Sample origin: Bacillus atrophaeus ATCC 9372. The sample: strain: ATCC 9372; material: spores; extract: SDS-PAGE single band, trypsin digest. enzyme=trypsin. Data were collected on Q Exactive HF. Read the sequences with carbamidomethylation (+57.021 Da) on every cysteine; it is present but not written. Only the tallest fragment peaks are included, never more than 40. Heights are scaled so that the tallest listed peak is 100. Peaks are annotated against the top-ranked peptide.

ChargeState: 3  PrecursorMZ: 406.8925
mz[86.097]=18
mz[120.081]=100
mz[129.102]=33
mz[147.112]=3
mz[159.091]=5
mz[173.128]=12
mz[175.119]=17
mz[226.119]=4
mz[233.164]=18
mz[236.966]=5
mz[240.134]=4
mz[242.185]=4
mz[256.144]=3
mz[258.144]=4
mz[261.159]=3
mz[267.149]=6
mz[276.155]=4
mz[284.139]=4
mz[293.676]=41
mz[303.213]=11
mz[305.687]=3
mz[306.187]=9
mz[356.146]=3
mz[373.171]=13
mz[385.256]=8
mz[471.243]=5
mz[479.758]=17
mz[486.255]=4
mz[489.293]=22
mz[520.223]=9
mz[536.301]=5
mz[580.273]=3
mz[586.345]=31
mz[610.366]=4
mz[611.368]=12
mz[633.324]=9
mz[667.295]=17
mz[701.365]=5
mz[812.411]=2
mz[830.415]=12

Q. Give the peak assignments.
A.
175.119 y1 +R
303.213 y2 +K
489.293 y3 +W
586.345 y4 +P
293.676 y4 2+
701.365 y5 +D
830.415 y6 +E
479.758 y7 2+ +K
536.301 y8 2+ +L
261.159 b2 +FL
633.324 b5 +KED
812.411 y6-H2O
471.243 y7-NH3 2+
233.164 a2
240.134 int KE-H2O
242.185 int LK
256.144 int PW-CO
258.144 int KE
284.139 int PW
373.171 int KED
486.255 int LKED
86.097 L/I immonium
120.081 F immonium
159.091 W immonium

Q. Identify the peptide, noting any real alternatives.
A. FLKEDPWKR
Est. probability: 99%

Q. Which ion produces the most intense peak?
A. Ion F immonium is the peak at m/z 120.081: the immonium ion of phenylalanine.